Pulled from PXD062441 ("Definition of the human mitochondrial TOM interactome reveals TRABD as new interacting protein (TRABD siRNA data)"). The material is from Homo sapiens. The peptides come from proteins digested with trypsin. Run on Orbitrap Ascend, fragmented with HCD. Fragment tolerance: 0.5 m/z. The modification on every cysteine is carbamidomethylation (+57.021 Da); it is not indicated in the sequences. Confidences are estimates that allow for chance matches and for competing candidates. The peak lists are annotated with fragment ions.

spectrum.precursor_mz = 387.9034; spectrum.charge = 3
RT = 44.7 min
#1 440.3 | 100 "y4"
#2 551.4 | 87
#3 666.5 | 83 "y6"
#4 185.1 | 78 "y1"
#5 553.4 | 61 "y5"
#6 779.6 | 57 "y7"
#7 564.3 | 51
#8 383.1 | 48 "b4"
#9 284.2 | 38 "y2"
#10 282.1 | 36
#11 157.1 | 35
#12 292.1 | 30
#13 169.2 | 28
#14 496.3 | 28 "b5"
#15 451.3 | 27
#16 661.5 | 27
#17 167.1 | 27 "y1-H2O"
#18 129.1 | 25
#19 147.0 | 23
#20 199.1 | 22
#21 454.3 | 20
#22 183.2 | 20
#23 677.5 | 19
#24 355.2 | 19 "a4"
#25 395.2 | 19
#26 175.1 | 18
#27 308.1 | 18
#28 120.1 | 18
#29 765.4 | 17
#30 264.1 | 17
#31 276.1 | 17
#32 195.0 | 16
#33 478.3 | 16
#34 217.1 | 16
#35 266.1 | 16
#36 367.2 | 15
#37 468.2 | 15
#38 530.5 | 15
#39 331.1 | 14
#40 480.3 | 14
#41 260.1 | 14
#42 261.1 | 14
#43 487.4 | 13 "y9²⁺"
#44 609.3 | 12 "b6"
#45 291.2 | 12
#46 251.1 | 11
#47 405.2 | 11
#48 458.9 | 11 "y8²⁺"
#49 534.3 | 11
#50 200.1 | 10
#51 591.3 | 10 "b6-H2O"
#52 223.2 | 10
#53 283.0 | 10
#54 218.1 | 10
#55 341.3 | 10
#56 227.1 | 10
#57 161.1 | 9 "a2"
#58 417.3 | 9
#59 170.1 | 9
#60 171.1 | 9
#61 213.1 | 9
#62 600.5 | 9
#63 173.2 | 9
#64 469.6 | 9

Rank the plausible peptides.
TSGHLLLGVVR[Label:13C(6)15N(4)]
Assignment confidence: very strong, 99%

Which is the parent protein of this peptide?
Double-strand-break repair protein rad21-like protein 1 (RAD21L1, Q9H4I0), residues 55 to 65; it is shared, with other genes numbering 1.

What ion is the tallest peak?
m/z 440.3 represents y4, namely the last 4 residues (GVVR), charge 1+.